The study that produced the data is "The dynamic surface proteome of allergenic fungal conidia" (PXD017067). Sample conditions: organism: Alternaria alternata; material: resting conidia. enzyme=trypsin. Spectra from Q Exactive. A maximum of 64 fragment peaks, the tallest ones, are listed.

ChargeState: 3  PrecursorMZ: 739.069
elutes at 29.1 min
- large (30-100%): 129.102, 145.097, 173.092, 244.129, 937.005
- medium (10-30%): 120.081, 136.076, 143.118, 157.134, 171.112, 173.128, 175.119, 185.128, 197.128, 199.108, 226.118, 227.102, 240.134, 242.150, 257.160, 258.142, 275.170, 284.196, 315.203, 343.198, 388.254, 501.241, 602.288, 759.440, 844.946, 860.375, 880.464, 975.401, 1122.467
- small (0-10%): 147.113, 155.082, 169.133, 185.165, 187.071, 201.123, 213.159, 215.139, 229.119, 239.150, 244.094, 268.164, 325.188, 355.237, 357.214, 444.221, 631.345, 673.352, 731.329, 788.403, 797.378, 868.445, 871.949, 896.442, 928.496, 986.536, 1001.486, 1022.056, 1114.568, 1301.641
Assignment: TAAVLALTEVRSEDKNELQK, probability 99%
Modified residues: none; Chemical formula: C94H163N27O34; Theoretical neutral mass: 2214.1856 Da; Bonds covered: 12 of 19; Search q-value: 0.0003; Residues the ladder does not order: T1-A2, T8-E9, V10-D14, N16-E17
Ions assigned: y1-H2O at 129.102; internal AV-CO at 143.118; a2 at 145.097; y1 at 147.113; b2-H2O at 155.082; internal LA-CO at 157.134; internal AV at 171.112; b2 at 173.092; internal LA at 185.128; internal VL-CO at 185.165; internal LT-H2O at 197.128; internal EV-CO at 201.123; internal VL at 213.159; internal LT at 215.139; b3-H2O at 226.118; internal EV at 229.119; internal LQ at 242.150; internal NE at 244.094; b3 at 244.129; y2-H2O at 257.160; y2-NH3 at 258.142; y2 at 275.170; internal AVL at 284.196; a4 at 315.203; b4-H2O at 325.188; b4 at 343.198; internal AAVL at 355.237; y3 at 388.254; y5 at 631.345; y11²⁺ at 673.352; y6 at 759.440; y13²⁺ at 788.403; y14²⁺ at 844.946; y15-NH3²⁺ at 871.949; y15²⁺ at 880.464; y16-NH3²⁺ at 928.496; y16²⁺ at 937.005; y17²⁺ at 986.536; y18²⁺ at 1022.056